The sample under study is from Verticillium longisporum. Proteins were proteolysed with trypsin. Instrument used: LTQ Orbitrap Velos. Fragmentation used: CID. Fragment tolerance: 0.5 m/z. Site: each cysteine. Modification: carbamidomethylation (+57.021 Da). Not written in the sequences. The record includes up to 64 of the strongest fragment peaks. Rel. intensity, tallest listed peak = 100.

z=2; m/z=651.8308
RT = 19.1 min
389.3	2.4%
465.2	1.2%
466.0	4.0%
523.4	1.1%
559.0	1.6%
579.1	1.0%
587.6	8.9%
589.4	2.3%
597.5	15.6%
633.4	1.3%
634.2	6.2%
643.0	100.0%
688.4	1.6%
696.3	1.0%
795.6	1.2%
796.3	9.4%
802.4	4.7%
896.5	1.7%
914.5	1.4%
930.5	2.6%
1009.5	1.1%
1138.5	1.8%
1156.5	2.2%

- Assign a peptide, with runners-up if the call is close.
  EGADKNVAELEK
Match probability: 0.99
Could also be: none

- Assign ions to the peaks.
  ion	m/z
y3	389.3
y8^2	466.0
y11^2	587.6
y5	589.4
b6-18	597.5
precursor-18^2	643.0
b7-18	696.3
y7	802.4
b9-18	896.5
b9	914.5
y8	930.5
b11	1156.5

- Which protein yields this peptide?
  NADP-dependent mannitol dehydrogenase like protein (BN1708_002214, A0A0G4NH77), residues 56 to 67.